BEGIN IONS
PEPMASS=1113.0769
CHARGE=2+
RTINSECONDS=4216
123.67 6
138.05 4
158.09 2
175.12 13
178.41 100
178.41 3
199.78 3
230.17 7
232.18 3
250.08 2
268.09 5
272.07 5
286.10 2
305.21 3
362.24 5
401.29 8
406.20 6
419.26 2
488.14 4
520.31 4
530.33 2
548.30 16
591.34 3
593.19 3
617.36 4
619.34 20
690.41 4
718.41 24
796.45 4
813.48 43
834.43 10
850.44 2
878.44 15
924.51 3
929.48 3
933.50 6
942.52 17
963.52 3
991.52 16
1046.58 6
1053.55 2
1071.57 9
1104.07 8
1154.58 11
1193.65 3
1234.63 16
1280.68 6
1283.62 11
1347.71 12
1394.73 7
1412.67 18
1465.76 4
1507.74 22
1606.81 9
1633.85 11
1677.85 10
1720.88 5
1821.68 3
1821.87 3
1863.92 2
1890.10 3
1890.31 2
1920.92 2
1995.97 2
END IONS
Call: [TMTpro]-GGEAVC[Carbamidomethyl]LYEEPVSELLR (0.99)
Mods: a TMTpro tag on the N-terminus and carbamidomethylation on C6; Elemental formula: C91[13C]7H158N22[15N]2O32S; Precursor error: +1.0 ppm; Share of listed intensity explained: 60%; Backbone bonds with an ion: 14 of 16; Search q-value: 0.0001; Species: Homo sapiens; Order not shown by the fragments: P11-V12
Assigned peaks:
158.09  y1-NH3
175.12  y1
305.21  intact tag
362.24  b1
401.29  y3
419.26  b2
520.31  a3
530.33  y4
548.30  b3
591.34  a4
617.36  y5
619.34  b4
690.41  a5
718.41  b5
796.45  y7-NH3
813.48  y7
850.44  a6
878.44  b6
924.51  y8-H2O
942.52  y8
963.52  a7
991.52  b7
1053.55  y9-H2O
1071.57  y9
1104.07  p-H2O++
1154.58  b8
1234.63  y10
1283.62  b9
1347.71  y11
1412.67  b10
1507.74  y12
1606.81  y13
1677.85  y14
1863.92  y16

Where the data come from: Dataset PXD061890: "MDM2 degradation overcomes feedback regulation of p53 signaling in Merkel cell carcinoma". The analysed material came from Homo sapiens. Proteolytic enzyme: trypsin. The measurements used Orbitrap Fusion Lumos as the mass spectrometer and HCD for fragmentation.